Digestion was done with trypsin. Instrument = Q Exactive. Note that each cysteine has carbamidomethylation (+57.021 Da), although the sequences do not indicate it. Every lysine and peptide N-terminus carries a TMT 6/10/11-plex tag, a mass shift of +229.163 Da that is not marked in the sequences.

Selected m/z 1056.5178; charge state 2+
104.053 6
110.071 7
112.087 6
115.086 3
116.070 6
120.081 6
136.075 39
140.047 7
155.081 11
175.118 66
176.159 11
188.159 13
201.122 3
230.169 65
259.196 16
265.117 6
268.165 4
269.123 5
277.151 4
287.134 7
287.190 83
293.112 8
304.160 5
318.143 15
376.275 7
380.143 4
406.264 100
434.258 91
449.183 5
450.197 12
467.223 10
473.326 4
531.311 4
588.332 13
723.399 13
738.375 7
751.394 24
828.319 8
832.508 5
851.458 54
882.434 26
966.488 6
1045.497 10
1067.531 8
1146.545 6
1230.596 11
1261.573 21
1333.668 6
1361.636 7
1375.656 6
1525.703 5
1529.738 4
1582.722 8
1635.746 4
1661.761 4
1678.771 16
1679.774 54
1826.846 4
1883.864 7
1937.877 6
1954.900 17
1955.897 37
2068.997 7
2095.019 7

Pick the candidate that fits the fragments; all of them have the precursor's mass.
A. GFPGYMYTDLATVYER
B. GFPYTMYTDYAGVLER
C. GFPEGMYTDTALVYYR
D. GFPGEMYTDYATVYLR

(A)
The b and y ions that match come to 19 for A, 6 for B, 5 for C and 7 for D.

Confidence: secure
Peak labels:
* 104.05 = imm. M
* 112.09 = imm. R-NH3
* 120.08 = imm. F
* 136.08 = imm. Y
* 155.08 = internal PG
* 175.12 = y1
* 201.12 = internal TV
* 230.17 = tag ion
* 259.20 = a1
* 265.12 = internal YT
* 287.13 = y2-NH3
* 287.19 = b1
* 293.11 = internal YE
* 304.16 = y2
* 318.14 = internal PGY
* 380.14 = internal YTD
* 406.26 = a2
* 434.26 = b2
* 449.18 = internal PGYM
* 450.20 = y3-NH3
* 467.22 = y3
* 531.31 = b3
* 588.33 = b4
* 723.40 = a5
* 738.38 = y6
* 751.39 = b5
* 851.46 = y7
* 882.43 = b6
* 966.49 = y8
* 1045.50 = b7
* 1067.53 = y9
* 1146.55 = b8
* 1230.60 = y10
* 1261.57 = b9
* 1361.64 = y11
* 1678.77 = y14